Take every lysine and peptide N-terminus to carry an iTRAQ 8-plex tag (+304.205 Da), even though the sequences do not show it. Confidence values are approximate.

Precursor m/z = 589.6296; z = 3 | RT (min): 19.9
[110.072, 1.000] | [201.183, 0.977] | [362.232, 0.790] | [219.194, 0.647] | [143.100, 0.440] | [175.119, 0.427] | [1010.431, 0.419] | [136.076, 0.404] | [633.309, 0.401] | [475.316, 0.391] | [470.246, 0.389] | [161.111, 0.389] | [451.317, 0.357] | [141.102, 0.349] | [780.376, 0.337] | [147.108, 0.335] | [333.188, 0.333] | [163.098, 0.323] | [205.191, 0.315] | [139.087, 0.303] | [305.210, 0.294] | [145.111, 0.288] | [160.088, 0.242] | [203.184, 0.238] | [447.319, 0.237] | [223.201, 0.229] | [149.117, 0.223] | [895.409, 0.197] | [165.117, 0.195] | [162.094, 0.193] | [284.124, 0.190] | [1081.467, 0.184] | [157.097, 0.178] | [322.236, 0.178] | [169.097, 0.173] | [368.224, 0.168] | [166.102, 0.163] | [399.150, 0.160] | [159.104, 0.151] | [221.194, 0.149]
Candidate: GLNPADDFYHGTR, 0.99
Theoretical neutral mass: 1765.8691 Da; Precursor mass error: -1.2 ppm; Share of listed intensity explained: 50%; Bond coverage: 10 of 12; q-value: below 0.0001; Protein match: Dihydropyrimidinase like 4 (A0A3Q1FNV8); Protein positions: 82-94; Neutral mass: 1765.867 Da; Residues whose order the peaks leave open: N3-P4, G11-T12
Identified fragments:
175.119 → y1
333.188 → y3
470.246 → y4
633.309 → y5
780.376 → y6
895.409 → y7
1010.431 → y8
1081.467 → y9
362.232 → b1
475.316 → b2
447.319 → a2
141.102 → PA-CO internal
169.097 → PA internal
284.124 → PAD internal
399.150 → PADD internal
110.072 → imm H
136.076 → imm Y
305.210 → tag ion

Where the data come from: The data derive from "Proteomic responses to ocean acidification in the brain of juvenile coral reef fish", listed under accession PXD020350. The material is from Acanthochromis polyacanthus. Proteins were digested with trypsin. The data come from Q Exactive HF.